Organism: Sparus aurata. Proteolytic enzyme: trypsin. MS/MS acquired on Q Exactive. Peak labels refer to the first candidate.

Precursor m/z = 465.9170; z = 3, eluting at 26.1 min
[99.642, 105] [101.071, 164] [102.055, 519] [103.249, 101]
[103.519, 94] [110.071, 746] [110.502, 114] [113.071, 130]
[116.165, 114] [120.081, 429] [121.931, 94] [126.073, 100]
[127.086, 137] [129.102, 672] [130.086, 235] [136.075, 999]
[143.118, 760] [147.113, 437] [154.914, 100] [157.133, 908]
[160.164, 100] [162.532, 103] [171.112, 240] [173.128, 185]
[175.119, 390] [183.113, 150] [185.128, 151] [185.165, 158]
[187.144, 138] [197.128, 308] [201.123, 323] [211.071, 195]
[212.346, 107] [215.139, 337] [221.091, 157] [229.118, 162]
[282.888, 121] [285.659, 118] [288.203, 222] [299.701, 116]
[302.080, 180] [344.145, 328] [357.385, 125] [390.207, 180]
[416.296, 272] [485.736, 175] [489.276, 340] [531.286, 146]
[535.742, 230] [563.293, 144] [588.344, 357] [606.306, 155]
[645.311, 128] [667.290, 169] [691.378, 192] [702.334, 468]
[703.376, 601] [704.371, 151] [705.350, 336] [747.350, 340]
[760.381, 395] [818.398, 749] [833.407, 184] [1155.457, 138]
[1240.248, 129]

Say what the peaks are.
y1 +R: 175.119
y2 +L: 288.203
y4 +EN: 531.286
y6 +SS: 705.350
y7 +Q: 833.407
y8(2+) +H: 485.736
y10(2+) +LQ: 606.306
b2 +AL: 185.128
b6: 691.378
a2: 157.133
imm. Q: 101.071
imm. E: 102.055
imm. H: 110.071

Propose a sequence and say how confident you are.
{"ALLQHQSSENLR": "almost certain, 99%"}